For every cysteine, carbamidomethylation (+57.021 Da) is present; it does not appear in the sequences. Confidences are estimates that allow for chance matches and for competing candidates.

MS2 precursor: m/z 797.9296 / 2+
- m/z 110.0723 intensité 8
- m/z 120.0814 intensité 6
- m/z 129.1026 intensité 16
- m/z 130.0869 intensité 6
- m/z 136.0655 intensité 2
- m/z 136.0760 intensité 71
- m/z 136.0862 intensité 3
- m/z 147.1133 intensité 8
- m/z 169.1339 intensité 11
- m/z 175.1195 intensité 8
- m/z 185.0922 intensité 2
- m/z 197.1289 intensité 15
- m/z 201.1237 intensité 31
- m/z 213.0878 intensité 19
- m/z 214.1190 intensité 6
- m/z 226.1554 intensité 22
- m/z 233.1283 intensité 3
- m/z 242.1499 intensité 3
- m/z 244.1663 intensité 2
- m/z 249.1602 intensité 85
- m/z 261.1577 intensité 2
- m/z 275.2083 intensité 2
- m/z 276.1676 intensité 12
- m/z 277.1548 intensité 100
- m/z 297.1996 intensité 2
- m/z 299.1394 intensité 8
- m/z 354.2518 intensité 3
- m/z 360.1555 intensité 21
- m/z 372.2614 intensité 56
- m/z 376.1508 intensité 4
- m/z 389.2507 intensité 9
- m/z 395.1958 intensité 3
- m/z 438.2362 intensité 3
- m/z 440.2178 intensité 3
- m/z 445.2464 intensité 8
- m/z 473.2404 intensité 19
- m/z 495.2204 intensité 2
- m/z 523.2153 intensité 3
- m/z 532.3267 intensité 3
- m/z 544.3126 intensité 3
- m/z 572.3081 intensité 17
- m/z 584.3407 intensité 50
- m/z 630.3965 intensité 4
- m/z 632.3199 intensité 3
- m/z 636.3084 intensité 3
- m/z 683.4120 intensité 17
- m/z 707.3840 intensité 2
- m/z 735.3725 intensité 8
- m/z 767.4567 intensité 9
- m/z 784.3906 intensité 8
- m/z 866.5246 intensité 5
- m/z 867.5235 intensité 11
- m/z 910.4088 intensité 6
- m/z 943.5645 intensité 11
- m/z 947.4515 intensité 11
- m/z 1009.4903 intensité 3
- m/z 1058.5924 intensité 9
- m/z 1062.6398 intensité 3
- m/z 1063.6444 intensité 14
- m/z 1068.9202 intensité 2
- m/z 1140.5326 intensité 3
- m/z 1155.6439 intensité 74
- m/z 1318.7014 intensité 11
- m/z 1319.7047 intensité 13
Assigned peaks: 120.0814: Imm-F, 129.1026: y1-H2O, 130.0869: y1-NH3, 136.0760: Imm-Y, 147.1133: y1, 169.1339: int. VP-CO, 185.0922: int. PD-CO, 197.1289: int. VP, 213.0878: int. PD, 226.1554: int. PK, 249.1602: a2, 275.2083: y2, 277.1548: b2, 354.2518: y3-H2O, 360.1555: int. PDF, 372.2614: y3, 376.1508: int. YPD, 438.2362: int. PDPK, 440.2178: b3, 473.2404: int. PDFI, 572.3081: int. PDFIV, 584.3407: y5, 683.4120: y6, 943.5645: y8, 1058.5924: y9, 1155.6439: y10, 1318.7014: y11, 1319.7047: y11 isotope
Rank 1: IYYPDFIVPDPKK [high, 99%]
Modifications: none
Formula: C79H115N15O20
Precursor error: +0.2 ppm
Share of listed intensity explained: 76%
Backbone bonds with an ion: 9 of 12
Protein: DNA ligase 3 (LIG3, P49916)
Taxon: Homo sapiens
Order not fixed by the main ion series: I1-Y2, F6-I7, P9-D10

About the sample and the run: Sample source (organism): Homo sapiens. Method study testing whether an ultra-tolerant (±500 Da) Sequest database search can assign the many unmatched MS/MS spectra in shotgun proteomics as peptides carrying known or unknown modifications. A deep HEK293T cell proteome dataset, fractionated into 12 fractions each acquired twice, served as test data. Proteolysis was carried out with trypsin. Ions fragmented via HCD.